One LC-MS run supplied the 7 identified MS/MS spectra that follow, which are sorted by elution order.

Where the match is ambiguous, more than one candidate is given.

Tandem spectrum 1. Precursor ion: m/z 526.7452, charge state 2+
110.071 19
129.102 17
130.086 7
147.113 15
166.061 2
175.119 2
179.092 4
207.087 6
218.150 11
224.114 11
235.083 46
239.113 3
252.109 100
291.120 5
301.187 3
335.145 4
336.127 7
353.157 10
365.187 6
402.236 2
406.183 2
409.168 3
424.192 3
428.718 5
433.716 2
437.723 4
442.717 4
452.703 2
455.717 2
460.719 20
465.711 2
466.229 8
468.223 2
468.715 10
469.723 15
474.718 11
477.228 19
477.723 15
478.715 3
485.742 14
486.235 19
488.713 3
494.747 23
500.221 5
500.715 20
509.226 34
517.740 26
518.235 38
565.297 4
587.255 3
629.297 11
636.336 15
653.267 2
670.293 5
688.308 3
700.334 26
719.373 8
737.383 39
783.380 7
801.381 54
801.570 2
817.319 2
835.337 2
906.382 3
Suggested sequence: NHTAYTM(+15.99)AK
ID confidence: near certain, 99%
Modifications: oxidation on M7
Calculated mass: 1051.4757 Da
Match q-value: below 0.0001
Neutral mass: 1051.476 Da
Order not shown by the fragments: none
Peak identities: [(147.113, "y1"), (218.150, "y2"), (365.187, "y3"), (466.229, "y4"), (629.297, "y5"), (700.334, "y6"), (801.381, "y7"), (469.723, "y8++"), (252.109, "b2"), (353.157, "b3"), (424.192, "b4"), (587.255, "b5"), (688.308, "b6"), (835.337, "b7"), (906.382, "b8"), (129.102, "y1-H2O"), (130.086, "y1-NH3"), (301.187, "y3-CH4SO"), (402.236, "y4-CH4SO"), (565.297, "y5-CH4SO"), (636.336, "y6-CH4SO"), (737.383, "y7-CH4SO"), (783.380, "y7-H2O"), (437.723, "y8-CH4SO++"), (460.719, "y8-H2O++"), (235.083, "b2-NH3"), (335.145, "b3-H2O"), (336.127, "b3-NH3"), (406.183, "b4-H2O"), (670.293, "b6-H2O"), (817.319, "b7-H2O"), (409.168, "b7-H2O++"), (224.114, "a2"), (494.747, "precursor-CH4SO++"), (517.740, "precursor-H2O++"), (518.235, "precursor-NH3++"), (239.113, "int. HT"), (110.071, "imm H")]

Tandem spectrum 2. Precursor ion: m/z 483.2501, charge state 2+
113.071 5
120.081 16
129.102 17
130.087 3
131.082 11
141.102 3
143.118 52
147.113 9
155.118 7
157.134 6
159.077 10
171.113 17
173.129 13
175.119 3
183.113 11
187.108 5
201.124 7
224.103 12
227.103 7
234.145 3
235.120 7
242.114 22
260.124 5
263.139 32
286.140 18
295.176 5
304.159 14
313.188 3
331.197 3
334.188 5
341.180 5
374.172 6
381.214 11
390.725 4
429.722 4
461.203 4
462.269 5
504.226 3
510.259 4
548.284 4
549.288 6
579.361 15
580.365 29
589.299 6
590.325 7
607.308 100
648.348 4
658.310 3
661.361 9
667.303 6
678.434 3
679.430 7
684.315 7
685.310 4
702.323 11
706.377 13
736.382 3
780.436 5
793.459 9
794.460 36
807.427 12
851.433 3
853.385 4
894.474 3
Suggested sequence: ASTVPEFSK
ID confidence: near certain, 99%
Modifications: none
Calculated mass: 964.4866 Da
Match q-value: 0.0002
Neutral mass: 964.486 Da
Order not shown by the fragments: A1-S2
Peak identities: [(147.113, "y1"), (234.145, "y2"), (381.214, "y3"), (510.259, "y4"), (607.308, "y5"), (304.159, "y5++"), (706.377, "y6"), (807.427, "y7"), (159.077, "b2"), (260.124, "b3"), (129.102, "y1-H2O"), (130.087, "y1-NH3"), (589.299, "y5-H2O"), (242.114, "b3-H2O"), (341.180, "b4-H2O"), (131.082, "a2"), (374.172, "int. PEF"), (461.203, "int. PEFS"), (120.081, "imm F")]

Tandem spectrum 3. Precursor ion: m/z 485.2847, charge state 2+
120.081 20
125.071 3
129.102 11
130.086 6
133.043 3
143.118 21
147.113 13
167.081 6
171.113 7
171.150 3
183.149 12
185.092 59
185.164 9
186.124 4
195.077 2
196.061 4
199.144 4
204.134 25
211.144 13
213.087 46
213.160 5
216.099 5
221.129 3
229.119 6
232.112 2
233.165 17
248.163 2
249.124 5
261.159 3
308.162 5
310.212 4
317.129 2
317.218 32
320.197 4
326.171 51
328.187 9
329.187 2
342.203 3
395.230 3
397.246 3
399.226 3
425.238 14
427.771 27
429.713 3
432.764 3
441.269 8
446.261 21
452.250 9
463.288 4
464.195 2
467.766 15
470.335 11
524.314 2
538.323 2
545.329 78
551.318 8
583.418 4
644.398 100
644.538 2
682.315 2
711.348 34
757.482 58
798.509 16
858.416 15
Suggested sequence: DPLVVELGK
ID confidence: near certain, 99%
Modifications: none
Calculated mass: 968.5542 Da
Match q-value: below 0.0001
Neutral mass: 968.555 Da
Order not shown by the fragments: none
Peak identities: [(147.113, "y1"), (204.134, "y2"), (317.218, "y3"), (446.261, "y4"), (545.329, "y5"), (644.398, "y6"), (757.482, "y7"), (427.771, "y8++"), (213.087, "b2"), (326.171, "b3"), (425.238, "b4"), (129.102, "y1-H2O"), (130.086, "y1-NH3"), (186.124, "y2-H2O"), (195.077, "b2-H2O"), (308.162, "b3-H2O"), (185.092, "a2"), (397.246, "a4"), (143.118, "int. LG-CO"), (171.113, "int. LG"), (171.150, "int. VV-CO"), (183.149, "int. PL-CO"), (185.164, "int. LV-CO"), (199.144, "int. VV"), (211.144, "int. PL"), (213.160, "int. LV"), (229.119, "int. VE"), (310.212, "int. PLV"), (328.187, "int. VVE"), (342.203, "int. VEL"), (399.226, "int. VELG"), (441.269, "int. LVVE"), (538.323, "int. PLVVE")]

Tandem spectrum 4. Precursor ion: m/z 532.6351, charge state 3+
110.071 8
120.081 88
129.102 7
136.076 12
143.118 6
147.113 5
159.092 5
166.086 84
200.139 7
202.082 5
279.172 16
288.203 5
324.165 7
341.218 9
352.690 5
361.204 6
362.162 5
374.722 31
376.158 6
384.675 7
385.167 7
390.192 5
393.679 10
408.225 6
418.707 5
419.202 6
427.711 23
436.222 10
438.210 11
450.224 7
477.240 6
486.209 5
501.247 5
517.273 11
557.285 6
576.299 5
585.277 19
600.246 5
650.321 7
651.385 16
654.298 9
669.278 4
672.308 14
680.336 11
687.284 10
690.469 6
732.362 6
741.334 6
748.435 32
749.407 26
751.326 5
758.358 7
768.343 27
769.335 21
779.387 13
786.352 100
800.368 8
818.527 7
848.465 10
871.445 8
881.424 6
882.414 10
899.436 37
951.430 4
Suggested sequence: GNLLHDVVPPVNPPK
ID confidence: very likely, 90%
Modifications: none
Calculated mass: 1594.8831 Da
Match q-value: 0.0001
Neutral mass: 1594.883 Da
Order not shown by the fragments: G1-D6, P10-N12
Peak identities: [(147.113, "y1"), (341.218, "y3"), (651.385, "y6"), (748.435, "y7"), (374.722, "y7++"), (650.321, "b6"), (749.407, "b7"), (848.465, "b8"), (129.102, "y1-H2O"), (732.362, "b7-NH3"), (110.071, "imm H")]

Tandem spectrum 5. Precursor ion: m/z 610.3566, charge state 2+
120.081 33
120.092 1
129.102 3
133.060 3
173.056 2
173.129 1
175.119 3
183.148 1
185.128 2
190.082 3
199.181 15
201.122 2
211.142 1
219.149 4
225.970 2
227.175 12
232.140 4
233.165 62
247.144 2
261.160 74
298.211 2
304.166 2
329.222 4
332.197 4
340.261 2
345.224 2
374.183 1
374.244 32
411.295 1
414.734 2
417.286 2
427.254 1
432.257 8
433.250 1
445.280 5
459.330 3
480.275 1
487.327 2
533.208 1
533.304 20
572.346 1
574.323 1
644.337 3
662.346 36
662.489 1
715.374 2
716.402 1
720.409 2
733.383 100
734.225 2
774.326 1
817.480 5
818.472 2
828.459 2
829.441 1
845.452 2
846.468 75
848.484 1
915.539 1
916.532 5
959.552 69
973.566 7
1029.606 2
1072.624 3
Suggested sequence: FLLLAETSIGR
ID confidence: near certain, 99%
Modifications: none
Calculated mass: 1218.6972 Da
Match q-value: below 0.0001
Neutral mass: 1218.699 Da
Order not shown by the fragments: F1-L2
Peak identities: [(175.119, "y1"), (232.140, "y2"), (345.224, "y3"), (432.257, "y4"), (533.304, "y5"), (662.346, "y6"), (733.383, "y7"), (846.468, "y8"), (959.552, "y9"), (480.275, "y9++"), (261.160, "b2"), (374.244, "b3"), (487.327, "b4"), (644.337, "y6-H2O"), (715.374, "y7-H2O"), (828.459, "y8-H2O"), (829.441, "y8-NH3"), (414.734, "y8-H2O++"), (233.165, "a2"), (459.330, "a4"), (173.129, "int. SI-CO"), (185.128, "int. LA"), (199.181, "int. LL-CO"), (201.122, "int. SI"), (227.175, "int. LL"), (298.211, "int. LLA"), (340.261, "int. LLL"), (411.295, "int. LLLA"), (427.254, "int. LLAE"), (120.081, "imm F")]

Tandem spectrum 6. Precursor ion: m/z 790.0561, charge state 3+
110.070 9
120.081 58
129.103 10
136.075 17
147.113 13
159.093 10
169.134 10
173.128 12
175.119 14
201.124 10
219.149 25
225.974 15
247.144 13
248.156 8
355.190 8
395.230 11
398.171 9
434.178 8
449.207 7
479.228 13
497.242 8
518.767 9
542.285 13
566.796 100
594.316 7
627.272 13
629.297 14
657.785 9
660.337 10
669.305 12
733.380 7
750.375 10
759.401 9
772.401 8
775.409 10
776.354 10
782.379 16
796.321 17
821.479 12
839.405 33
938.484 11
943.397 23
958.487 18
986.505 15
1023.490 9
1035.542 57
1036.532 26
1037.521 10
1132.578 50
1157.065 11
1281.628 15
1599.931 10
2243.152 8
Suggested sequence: VFYSITGPGADQPPVGLFTMDR
ID confidence: very likely, 90%
Modifications: none
Calculated mass: 2367.1569 Da
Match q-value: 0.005
Neutral mass: 2367.146 Da
Order not shown by the fragments: V1-F2, Y3-S4, I5-Q12, F18-D21
Peak identities: [(175.119, "y1"), (669.305, "y5"), (782.379, "y6"), (839.405, "y7"), (938.484, "y8"), (1035.542, "y9"), (1132.578, "y10"), (566.796, "y10++"), (247.144, "b2"), (497.242, "b4"), (479.228, "b4-H2O"), (750.375, "b7-H2O"), (219.149, "a2"), (173.128, "int. SI-CO"), (201.124, "int. SI"), (398.171, "int. FYS"), (120.081, "imm F"), (136.075, "imm Y")]
Apparently also in the isolation window: IHDSNGDGFFDDTELEALFTK/3 at m/z 791.03, with y1 147.113, y3 395.230, b8 796.321, y7 821.479, b9 943.397, y11 1281.628

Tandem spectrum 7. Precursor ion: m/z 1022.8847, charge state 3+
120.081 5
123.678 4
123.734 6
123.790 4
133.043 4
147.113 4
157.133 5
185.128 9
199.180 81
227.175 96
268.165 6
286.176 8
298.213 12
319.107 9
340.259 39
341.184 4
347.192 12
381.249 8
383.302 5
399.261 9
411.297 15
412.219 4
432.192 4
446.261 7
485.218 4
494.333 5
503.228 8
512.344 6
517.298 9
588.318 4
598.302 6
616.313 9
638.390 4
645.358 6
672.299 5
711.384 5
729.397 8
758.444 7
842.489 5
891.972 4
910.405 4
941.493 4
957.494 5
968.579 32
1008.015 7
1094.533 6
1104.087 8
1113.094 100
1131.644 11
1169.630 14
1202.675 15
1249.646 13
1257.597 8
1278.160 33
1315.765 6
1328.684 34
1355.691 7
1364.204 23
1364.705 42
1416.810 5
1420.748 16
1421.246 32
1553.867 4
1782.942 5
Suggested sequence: IILATGC(+57.02)IPLTMGGDHTIAYPILQAVAEK
ID confidence: near certain, 99%
Modifications: carbamidomethylation on C7
Calculated mass: 3065.6294 Da
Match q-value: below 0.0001
Neutral mass: 3065.632 Da
Order not shown by the fragments: P9-L10, G13-D15, P21-I22, A27-E28
Peak identities: [(147.113, "y1"), (347.192, "y3"), (446.261, "y4"), (517.298, "y5"), (645.358, "y6"), (758.444, "y7"), (968.579, "y9"), (1131.644, "y10"), (1202.675, "y11"), (1315.765, "y12"), (1416.810, "y13"), (1553.867, "y14"), (1782.942, "y17"), (891.972, "y17++"), (957.494, "y18++"), (1008.015, "y19++"), (1113.094, "y21++"), (1169.630, "y22++"), (1249.646, "y23++"), (1278.160, "y24++"), (1328.684, "y25++"), (1364.204, "y26++"), (1420.748, "y27++"), (227.175, "b2"), (340.259, "b3"), (411.297, "b4"), (512.344, "b5"), (729.397, "b7"), (842.489, "b8"), (1104.087, "y21-H2O++"), (1355.691, "y26-NH3++"), (494.333, "b5-H2O"), (711.384, "b7-H2O"), (199.180, "a2"), (383.302, "a4"), (157.133, "int. LA-CO"), (185.128, "int. LA"), (268.165, "int. LAT-H2O"), (286.176, "int. LAT"), (298.213, "int. ILA"), (319.107, "int. TGC(+57.02)"), (399.261, "int. ILAT"), (432.192, "int. TGC(+57.02)I"), (133.043, "imm C(cam)"), (1364.705, "y26++ isotope"), (1421.246, "y27++ isotope")]

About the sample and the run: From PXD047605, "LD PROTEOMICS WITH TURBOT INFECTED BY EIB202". Material from Scophthalmus maximus was analysed. Recorded for this sample: material: liver lipid droplets; time: 48 hours post-injection; treatment: PBS injection (control). The protease here was trypsin. The instrument was Q Exactive HF, and the fragmentation method was HCD.